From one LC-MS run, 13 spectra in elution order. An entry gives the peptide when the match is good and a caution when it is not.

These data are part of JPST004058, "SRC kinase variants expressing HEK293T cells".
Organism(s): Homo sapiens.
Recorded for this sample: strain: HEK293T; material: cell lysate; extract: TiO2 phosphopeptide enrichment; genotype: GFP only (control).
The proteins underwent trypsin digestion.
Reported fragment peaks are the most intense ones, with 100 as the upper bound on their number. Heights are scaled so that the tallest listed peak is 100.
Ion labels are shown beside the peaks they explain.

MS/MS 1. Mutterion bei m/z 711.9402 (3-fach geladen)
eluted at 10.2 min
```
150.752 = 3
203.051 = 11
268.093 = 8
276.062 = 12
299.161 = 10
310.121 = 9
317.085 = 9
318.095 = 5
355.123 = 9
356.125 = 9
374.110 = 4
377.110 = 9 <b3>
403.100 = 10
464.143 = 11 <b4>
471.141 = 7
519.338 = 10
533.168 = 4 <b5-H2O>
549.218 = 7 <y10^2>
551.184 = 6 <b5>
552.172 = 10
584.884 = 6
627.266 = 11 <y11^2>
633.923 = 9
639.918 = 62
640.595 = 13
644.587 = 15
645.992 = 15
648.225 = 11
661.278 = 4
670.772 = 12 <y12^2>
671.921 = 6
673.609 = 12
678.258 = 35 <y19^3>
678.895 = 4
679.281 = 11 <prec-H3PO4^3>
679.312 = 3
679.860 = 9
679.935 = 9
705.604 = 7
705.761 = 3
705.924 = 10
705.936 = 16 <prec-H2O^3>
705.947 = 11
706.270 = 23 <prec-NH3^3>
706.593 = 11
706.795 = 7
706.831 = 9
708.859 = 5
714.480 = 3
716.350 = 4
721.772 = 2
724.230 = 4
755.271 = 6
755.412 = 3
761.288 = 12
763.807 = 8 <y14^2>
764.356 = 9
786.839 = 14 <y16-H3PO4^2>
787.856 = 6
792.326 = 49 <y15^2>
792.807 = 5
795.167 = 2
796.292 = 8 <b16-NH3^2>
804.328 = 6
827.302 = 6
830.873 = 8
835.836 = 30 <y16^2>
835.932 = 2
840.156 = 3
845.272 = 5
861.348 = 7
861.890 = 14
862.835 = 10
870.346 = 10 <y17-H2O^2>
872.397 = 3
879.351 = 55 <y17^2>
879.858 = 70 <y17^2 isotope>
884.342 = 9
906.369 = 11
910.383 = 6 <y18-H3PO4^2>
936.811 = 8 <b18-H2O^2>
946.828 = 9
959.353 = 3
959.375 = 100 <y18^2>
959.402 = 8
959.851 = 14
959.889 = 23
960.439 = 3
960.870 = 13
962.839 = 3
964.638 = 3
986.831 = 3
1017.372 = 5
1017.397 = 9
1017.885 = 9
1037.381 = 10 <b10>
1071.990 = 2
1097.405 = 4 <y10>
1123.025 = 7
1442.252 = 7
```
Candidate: TDC(cam)SSGDASRPSSDNADS(ph)PK
ID confidence: more likely than not
Lower-ranked matches: TDC(cam)SSGDASRPSS(ph)DNADSPK (less likely); TDC(cam)SSGDASRPS(ph)SDNADSPK (less likely)
These differ only in where the modification sits.
Neutral mass: 2132.799 Da

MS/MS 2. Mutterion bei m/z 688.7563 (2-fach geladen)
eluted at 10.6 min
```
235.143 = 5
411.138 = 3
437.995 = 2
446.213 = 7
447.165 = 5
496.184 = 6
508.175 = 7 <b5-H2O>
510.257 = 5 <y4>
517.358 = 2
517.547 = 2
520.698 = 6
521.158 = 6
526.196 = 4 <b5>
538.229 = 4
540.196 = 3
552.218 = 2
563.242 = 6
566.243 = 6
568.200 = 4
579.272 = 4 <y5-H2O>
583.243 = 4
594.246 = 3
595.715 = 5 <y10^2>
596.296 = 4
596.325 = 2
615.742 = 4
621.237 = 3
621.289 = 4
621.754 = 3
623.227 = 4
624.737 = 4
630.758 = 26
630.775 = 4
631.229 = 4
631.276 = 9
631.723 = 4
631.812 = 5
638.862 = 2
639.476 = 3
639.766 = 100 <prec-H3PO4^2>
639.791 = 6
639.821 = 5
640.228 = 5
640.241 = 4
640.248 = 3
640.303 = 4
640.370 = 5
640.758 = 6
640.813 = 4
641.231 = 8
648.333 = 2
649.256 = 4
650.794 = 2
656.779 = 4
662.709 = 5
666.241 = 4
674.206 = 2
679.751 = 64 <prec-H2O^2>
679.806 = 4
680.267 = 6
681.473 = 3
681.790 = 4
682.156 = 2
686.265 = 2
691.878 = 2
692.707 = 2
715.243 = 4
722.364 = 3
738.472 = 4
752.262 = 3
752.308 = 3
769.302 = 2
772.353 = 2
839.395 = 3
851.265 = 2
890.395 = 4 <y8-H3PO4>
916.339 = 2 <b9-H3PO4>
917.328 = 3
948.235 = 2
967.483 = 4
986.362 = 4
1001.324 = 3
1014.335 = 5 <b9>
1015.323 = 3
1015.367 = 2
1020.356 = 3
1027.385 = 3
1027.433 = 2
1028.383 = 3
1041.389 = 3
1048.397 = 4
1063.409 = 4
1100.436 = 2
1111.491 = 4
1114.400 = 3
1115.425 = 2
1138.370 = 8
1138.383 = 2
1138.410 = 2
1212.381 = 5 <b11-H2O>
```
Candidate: EGSDHS(ph)SSFESK
ID confidence: less likely
Lower-ranked matches: EGSDHSSS(ph)FESK (less likely); EGSDHSSSFES(ph)K (less likely); EGSDHSS(ph)SFESK (less likely)
These differ only in where the modification sits.
Neutral mass: 1375.498 Da

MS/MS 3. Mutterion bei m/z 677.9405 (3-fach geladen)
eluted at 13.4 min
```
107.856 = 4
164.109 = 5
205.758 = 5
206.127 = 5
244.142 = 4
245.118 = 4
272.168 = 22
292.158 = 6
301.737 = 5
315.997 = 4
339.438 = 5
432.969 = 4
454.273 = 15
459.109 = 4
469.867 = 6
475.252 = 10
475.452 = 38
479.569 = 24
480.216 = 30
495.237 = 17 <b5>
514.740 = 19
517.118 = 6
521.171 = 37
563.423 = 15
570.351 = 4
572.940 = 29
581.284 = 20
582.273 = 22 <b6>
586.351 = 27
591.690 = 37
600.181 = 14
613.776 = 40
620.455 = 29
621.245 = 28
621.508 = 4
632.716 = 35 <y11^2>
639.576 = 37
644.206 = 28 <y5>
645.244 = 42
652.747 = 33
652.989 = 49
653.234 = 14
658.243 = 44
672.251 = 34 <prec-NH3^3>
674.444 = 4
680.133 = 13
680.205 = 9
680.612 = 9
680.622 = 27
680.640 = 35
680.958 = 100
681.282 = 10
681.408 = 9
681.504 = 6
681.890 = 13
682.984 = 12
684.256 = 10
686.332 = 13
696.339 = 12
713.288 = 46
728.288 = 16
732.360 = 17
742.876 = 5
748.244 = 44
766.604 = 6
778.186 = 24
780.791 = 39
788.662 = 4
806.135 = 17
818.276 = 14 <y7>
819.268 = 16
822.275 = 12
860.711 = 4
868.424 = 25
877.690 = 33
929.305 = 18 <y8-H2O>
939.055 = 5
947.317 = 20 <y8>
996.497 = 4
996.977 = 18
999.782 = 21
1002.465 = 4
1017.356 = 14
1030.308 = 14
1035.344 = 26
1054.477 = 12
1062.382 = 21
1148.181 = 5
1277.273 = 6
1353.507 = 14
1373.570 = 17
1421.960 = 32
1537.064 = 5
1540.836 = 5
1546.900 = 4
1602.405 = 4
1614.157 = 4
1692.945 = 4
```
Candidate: RGGHSSVSTESESSS(ph)FHSS
ID confidence: more likely than not
Lower-ranked matches: RGGHSSVSTESESSSFHS(ph)S (less likely)
These differ only in where the modification sits.
Neutral mass: 2030.800 Da

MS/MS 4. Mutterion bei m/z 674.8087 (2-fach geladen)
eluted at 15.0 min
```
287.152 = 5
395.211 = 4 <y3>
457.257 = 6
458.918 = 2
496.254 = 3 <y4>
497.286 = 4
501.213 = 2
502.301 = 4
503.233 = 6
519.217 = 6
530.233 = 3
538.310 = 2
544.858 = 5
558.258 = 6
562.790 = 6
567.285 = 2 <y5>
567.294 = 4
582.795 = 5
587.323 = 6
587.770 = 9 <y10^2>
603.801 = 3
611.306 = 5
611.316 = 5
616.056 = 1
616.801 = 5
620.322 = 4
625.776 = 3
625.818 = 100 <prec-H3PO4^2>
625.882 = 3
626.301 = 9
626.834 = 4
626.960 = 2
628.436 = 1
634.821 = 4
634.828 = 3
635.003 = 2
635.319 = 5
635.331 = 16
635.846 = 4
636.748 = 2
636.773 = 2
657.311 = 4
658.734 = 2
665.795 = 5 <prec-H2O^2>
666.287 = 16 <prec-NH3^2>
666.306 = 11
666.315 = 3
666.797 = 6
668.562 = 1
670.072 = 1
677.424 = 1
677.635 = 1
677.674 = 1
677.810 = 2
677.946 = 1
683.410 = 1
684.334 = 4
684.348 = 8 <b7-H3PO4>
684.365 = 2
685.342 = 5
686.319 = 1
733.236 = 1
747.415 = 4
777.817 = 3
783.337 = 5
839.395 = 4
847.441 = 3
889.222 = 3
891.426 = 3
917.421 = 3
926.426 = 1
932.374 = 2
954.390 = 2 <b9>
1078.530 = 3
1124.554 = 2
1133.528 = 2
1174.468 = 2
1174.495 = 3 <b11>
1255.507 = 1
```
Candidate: SSGLRNS(ph)ATGYR
ID confidence: more likely than not
Lower-ranked matches: S(ph)SGLRNSATGYR (less likely)
These differ only in where the modification sits.
Neutral mass: 1347.603 Da

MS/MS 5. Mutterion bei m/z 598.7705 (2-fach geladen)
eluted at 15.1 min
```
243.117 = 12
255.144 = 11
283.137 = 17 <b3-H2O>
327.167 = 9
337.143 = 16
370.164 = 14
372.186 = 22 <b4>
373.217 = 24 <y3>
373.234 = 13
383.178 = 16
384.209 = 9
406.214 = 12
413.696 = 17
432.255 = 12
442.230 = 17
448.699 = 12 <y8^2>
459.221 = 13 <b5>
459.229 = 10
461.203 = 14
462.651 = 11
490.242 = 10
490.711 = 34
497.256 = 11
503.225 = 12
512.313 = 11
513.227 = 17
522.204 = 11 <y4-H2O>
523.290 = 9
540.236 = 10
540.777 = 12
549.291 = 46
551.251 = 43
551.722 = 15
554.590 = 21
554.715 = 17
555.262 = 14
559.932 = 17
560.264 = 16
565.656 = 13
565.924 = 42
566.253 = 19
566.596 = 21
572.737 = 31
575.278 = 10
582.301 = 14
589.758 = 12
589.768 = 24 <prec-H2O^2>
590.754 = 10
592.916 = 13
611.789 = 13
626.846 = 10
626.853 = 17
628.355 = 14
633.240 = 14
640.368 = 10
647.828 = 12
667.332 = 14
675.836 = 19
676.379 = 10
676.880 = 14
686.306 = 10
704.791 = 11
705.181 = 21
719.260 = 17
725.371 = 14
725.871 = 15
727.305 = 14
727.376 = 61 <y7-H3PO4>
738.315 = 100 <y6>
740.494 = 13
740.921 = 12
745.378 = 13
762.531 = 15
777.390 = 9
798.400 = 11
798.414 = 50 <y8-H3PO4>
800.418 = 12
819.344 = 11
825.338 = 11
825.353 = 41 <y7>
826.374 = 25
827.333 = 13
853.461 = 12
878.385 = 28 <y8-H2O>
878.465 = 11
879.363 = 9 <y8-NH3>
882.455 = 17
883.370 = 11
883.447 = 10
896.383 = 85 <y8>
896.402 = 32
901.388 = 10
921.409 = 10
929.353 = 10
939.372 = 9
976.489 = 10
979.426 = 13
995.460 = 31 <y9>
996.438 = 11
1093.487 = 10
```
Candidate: NSVASPTS(ph)PTR
ID confidence: highly likely
Neutral mass: 1195.526 Da

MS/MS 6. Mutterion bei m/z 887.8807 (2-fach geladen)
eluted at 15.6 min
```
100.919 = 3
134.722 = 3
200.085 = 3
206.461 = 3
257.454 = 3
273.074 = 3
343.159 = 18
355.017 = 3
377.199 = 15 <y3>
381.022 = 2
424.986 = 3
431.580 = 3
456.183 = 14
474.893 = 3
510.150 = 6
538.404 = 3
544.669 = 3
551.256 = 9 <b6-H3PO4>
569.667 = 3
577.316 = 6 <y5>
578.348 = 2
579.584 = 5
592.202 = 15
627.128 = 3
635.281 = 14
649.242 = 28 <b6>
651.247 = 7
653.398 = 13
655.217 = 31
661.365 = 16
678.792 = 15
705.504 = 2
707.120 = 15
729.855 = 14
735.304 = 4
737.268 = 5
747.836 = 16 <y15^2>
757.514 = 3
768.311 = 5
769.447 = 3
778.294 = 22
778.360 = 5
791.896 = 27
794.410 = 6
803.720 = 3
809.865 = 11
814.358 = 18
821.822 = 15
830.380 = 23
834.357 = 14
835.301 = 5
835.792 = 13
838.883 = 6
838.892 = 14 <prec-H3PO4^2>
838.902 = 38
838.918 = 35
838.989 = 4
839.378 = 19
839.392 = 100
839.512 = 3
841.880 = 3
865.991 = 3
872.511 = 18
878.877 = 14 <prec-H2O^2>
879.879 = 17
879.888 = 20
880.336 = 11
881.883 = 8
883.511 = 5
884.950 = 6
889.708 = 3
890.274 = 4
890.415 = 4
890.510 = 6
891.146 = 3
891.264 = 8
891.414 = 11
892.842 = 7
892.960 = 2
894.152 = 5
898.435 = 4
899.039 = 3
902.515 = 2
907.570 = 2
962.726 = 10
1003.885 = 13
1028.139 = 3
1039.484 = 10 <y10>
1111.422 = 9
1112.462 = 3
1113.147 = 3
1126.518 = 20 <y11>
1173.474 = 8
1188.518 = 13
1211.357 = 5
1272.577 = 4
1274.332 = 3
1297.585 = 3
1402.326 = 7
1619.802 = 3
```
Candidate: S(ph)LGSSHSNSSSSSLTEK
ID confidence: highly likely
Neutral mass: 1773.747 Da

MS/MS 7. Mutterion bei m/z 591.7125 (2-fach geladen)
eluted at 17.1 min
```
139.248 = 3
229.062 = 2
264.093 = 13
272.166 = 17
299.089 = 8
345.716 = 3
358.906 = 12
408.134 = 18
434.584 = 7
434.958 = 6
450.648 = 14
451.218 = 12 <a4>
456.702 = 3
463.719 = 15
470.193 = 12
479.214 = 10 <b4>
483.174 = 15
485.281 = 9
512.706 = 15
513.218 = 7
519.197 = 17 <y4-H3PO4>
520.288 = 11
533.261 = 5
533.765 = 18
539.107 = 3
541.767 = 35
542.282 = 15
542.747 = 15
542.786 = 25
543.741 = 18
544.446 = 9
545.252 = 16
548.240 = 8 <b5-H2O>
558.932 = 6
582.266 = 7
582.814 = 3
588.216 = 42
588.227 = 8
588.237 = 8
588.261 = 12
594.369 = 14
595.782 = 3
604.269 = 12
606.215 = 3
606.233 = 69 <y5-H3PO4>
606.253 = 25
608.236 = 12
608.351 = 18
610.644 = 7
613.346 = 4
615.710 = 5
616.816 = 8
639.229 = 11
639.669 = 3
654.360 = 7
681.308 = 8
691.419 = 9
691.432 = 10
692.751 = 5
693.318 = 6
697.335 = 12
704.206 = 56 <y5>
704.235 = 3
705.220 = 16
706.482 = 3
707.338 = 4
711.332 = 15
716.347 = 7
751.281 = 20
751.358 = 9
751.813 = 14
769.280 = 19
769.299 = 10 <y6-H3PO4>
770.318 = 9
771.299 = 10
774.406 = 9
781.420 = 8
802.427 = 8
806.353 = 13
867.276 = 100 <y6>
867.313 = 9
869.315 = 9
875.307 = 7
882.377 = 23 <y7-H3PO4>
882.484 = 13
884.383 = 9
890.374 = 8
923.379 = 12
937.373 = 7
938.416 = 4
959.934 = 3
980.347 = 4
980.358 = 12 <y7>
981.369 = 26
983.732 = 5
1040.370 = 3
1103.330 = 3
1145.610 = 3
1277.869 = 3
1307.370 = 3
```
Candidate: SDLYSS(ph)C(cam)DR
ID confidence: highly likely
Neutral mass: 1181.410 Da

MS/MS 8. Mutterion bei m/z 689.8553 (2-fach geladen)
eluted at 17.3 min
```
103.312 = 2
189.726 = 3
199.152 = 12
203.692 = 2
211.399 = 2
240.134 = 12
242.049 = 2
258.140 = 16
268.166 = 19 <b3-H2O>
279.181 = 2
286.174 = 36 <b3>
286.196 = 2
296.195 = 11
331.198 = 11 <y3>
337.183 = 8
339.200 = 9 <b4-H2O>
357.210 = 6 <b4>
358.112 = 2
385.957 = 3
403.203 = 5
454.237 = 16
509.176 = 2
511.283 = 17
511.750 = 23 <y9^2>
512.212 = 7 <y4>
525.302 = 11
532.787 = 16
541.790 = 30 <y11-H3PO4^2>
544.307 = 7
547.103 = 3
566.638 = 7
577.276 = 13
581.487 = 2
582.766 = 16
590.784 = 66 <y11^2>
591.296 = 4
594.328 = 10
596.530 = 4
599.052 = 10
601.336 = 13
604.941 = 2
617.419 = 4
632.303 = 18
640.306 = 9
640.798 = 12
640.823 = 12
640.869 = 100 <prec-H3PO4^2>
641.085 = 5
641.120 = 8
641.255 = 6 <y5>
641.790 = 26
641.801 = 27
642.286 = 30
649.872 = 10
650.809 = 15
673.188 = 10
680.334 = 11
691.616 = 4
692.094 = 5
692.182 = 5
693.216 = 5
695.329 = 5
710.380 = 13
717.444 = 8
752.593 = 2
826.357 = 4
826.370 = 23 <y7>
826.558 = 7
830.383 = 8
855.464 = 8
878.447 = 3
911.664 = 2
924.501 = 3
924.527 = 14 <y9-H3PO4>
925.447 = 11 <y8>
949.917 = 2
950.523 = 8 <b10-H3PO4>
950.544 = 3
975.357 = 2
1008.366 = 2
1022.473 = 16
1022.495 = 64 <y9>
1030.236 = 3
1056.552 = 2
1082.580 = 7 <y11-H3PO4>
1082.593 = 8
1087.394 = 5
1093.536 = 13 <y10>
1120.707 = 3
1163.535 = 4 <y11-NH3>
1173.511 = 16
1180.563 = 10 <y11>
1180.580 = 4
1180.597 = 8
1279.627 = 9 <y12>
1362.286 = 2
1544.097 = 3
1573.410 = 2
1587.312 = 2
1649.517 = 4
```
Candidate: VVSAPVGKET(ph)PSK
ID confidence: highly likely
Lower-ranked matches: VVSAPVGKETPS(ph)K (less likely)
These differ only in where the modification sits.
Neutral mass: 1377.696 Da

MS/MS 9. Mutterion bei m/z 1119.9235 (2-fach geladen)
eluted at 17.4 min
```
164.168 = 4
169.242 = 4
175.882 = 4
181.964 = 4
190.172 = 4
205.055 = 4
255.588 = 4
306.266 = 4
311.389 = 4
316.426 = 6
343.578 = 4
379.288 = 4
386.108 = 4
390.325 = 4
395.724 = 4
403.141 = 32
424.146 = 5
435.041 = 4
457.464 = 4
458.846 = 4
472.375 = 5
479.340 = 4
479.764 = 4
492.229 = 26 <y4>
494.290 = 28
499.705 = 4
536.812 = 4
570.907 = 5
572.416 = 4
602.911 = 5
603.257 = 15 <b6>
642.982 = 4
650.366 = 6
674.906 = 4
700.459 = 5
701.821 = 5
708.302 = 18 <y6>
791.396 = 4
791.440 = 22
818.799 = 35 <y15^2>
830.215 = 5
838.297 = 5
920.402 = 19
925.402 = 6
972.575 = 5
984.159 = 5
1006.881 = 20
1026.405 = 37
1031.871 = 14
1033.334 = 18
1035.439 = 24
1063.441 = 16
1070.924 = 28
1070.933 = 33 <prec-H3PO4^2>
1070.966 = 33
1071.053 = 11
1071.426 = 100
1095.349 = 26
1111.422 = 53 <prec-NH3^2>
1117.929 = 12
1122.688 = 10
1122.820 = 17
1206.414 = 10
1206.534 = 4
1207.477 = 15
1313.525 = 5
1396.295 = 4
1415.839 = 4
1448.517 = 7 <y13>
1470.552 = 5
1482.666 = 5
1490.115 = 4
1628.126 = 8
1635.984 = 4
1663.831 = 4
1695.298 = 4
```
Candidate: EVGSTETSQDGDASS(ph)SEGEMR
ID confidence: less likely
Lower-ranked matches: EVGSTETSQDGDAS(ph)SSEGEMR (less likely)
These differ only in where the modification sits.
Neutral mass: 2237.832 Da

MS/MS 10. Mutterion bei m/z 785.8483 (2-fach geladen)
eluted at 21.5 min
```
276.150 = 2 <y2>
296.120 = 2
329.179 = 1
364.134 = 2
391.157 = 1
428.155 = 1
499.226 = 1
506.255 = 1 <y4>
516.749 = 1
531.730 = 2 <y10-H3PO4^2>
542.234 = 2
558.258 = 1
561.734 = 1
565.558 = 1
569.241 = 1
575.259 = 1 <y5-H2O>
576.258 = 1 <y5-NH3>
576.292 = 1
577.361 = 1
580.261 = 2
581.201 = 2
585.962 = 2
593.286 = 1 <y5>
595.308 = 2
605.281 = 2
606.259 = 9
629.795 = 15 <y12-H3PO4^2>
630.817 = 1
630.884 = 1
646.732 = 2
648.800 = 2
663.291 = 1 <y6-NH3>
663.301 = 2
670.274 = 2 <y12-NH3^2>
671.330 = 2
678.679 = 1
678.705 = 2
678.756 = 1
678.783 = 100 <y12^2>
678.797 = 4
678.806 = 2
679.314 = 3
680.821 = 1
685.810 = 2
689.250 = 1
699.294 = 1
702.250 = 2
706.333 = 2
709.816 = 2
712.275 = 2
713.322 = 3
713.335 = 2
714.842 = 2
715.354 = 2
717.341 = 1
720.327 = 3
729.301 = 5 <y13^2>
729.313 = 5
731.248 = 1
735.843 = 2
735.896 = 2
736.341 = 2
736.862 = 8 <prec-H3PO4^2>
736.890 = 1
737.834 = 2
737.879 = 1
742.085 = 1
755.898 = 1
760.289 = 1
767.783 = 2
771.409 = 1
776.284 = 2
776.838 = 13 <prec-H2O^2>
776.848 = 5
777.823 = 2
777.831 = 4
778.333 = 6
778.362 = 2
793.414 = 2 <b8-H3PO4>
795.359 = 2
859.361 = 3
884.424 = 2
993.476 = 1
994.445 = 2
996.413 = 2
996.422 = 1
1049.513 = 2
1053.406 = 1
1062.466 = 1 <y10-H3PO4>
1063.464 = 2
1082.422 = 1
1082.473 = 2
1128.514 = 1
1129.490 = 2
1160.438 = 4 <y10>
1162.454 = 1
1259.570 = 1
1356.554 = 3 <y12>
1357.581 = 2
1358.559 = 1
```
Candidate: LTPVS(ph)PESSSTEEK
ID confidence: more likely than not
Lower-ranked matches: LTPVSPESS(ph)STEEK (less likely); LTPVSPES(ph)SSTEEK (less likely); LTPVSPESSS(ph)TEEK (less likely)
These differ only in where the modification sits.
Neutral mass: 1569.682 Da

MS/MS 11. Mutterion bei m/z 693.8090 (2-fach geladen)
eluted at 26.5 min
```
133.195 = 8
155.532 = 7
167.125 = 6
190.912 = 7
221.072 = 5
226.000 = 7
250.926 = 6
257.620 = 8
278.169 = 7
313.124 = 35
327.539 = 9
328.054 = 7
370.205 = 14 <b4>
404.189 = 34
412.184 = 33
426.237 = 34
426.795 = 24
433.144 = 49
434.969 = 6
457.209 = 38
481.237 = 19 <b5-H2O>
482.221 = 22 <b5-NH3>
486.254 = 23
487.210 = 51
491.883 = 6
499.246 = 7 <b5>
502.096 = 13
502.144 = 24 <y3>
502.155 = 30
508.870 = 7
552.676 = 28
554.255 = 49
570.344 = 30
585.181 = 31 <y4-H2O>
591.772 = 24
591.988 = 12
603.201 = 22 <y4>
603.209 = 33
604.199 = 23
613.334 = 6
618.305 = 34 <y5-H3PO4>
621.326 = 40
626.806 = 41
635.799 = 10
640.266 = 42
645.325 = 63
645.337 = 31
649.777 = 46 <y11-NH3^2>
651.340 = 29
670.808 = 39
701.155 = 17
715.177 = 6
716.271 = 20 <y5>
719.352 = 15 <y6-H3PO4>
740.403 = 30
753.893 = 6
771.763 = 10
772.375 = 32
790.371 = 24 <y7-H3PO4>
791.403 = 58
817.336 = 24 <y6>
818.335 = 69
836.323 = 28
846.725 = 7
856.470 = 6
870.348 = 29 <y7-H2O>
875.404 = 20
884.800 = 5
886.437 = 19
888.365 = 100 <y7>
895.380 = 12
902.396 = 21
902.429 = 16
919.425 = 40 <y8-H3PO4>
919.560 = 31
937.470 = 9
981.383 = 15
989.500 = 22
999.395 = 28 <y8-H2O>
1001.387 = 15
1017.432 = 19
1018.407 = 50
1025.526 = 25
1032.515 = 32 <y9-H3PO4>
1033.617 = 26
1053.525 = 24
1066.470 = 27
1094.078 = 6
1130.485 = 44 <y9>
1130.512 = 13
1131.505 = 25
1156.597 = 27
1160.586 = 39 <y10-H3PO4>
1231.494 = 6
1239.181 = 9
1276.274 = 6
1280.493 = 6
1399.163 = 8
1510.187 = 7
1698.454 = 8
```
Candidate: AGQLEATLTS(ph)C(cam)R
ID confidence: highly likely
Lower-ranked matches: AGQLEATLT(ph)SC(cam)R (less likely)
These differ only in where the modification sits.
Neutral mass: 1385.603 Da

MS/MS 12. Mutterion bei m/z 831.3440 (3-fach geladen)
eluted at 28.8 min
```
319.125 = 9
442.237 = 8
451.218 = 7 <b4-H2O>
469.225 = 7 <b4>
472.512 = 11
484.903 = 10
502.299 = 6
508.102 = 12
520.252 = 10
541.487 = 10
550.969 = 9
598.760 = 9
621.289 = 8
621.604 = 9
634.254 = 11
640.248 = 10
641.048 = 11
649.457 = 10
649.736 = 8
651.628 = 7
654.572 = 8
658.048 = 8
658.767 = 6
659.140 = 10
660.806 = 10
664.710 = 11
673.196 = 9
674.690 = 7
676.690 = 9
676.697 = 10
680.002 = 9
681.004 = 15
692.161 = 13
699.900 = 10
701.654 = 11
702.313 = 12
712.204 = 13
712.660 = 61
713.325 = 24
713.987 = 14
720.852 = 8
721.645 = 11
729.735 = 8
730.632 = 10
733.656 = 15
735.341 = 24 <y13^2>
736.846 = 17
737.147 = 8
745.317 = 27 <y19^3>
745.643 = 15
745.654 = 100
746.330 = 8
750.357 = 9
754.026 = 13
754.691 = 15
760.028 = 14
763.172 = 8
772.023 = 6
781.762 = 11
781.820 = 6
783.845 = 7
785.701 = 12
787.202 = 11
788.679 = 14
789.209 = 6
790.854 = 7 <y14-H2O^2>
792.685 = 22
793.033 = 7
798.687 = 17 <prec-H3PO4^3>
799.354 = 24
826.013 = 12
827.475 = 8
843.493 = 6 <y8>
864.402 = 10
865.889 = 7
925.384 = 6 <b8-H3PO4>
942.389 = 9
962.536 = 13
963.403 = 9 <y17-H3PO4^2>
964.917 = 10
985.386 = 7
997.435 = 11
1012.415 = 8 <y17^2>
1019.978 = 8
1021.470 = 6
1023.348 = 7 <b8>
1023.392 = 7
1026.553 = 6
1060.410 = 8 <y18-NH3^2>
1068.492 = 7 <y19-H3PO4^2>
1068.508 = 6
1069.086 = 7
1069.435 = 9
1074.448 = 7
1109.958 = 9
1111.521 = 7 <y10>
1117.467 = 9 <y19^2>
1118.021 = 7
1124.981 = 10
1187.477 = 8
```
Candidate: EEPLS(ph)EEEPC(cam)TS(ph)TAIASPEKK
ID confidence: less likely
Lower-ranked matches: EEPLS(ph)EEEPC(cam)TST(ph)AIASPEKK (less likely); EEPLS(ph)EEEPC(cam)TSTAIAS(ph)PEKK (less likely); EEPLS(ph)EEEPC(cam)T(ph)STAIASPEKK (less likely)
These differ only in where the modification sits.
Neutral mass: 2491.010 Da

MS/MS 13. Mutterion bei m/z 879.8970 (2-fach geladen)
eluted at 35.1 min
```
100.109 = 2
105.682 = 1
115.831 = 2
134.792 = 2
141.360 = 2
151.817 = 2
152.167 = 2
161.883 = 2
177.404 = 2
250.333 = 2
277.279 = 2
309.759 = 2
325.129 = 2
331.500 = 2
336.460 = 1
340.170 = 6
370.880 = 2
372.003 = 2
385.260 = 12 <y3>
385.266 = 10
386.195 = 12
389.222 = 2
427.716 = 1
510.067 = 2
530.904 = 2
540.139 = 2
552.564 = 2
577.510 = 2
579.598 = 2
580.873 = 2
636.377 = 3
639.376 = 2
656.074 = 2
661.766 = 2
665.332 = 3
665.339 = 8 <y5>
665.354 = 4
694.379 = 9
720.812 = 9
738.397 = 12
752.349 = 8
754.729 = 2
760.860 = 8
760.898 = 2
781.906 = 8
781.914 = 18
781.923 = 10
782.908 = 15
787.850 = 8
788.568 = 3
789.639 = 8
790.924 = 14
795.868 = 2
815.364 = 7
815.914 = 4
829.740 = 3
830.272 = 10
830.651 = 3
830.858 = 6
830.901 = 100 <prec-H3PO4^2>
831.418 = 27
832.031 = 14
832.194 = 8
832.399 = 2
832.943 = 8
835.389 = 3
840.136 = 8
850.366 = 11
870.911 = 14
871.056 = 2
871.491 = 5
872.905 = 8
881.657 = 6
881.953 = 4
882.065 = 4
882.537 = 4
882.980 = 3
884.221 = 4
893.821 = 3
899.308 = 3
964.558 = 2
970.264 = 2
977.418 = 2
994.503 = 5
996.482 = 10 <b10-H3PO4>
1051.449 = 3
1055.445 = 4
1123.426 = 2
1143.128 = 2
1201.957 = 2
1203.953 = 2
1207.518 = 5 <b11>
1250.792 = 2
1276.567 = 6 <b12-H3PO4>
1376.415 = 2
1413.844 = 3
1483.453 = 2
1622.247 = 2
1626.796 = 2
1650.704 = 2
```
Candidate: S(ph)PAEGSERLSLS(ph)PLR
ID confidence: about even
Lower-ranked matches: SPAEGSERLS(ph)LS(ph)PLR (less likely); SPAEGS(ph)ERLSLS(ph)PLR (less likely)
These differ only in where the modification sits.
Neutral mass: 1757.779 Da